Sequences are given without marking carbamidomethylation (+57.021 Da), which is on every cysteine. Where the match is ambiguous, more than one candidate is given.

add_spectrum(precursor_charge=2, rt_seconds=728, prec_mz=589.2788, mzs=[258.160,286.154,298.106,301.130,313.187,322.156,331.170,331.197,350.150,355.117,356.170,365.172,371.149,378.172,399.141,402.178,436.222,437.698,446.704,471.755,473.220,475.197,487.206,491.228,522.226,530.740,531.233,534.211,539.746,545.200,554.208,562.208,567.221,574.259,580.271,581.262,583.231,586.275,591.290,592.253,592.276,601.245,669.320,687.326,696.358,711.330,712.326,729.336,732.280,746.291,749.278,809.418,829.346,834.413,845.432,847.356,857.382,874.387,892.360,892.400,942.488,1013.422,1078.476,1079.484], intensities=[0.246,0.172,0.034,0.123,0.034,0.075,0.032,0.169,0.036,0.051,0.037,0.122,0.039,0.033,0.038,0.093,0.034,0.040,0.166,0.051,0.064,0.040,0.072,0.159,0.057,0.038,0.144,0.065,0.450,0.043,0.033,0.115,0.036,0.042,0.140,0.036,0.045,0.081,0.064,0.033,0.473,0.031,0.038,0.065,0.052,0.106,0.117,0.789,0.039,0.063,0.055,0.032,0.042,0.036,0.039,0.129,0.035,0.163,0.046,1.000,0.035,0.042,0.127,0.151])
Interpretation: VWYHTCPSK (secure, 99%)
Monoisotopic mass: 1176.5386 Da | Precursor mass error: +3.8 ppm | Explained intensity: 80% | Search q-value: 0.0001 | Neutral mass: 1176.543 Da | Order taken from the database: P7-K9
Peak annotations: 892.400 y7 | 729.336 y6 | 592.276 y5 | 539.746 y8^2+ | 258.160 a2 | 286.154 b2 | 331.197 y3 | 446.704 y7^2+ | 874.387 y7-H2O | 491.228 y4 | 1079.484 y8 M+1 | 531.233 y8-NH3^2+ | 580.271 parent-H2O^2+ | 847.356 b6 | 1078.476 y8 | 301.130 int. YH | 365.172 y6^2+ | 562.208 int. YHTC | 711.330 y6-H2O | 402.178 int. YHT | 586.275 b4 | 322.156 int. WY-CO | 487.206 int. WYH | 687.326 b5 | 473.220 y4-H2O | 1013.422 b8-H2O | 829.346 b6-H2O | 437.698 y7-H2O^2+ | 669.320 b5-H2O | 530.740 y8-H2O^2+ | 356.170 y6-H2O^2+ | 350.150 int. WY | 313.187 y3-H2O

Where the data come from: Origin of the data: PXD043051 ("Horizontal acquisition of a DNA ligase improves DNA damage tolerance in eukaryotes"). Taxonomy: Adineta vaga. Conditions of this sample: material: whole animal soluble protein extract. The protease used was trypsin. Mass spectrometer: timsTOF Pro.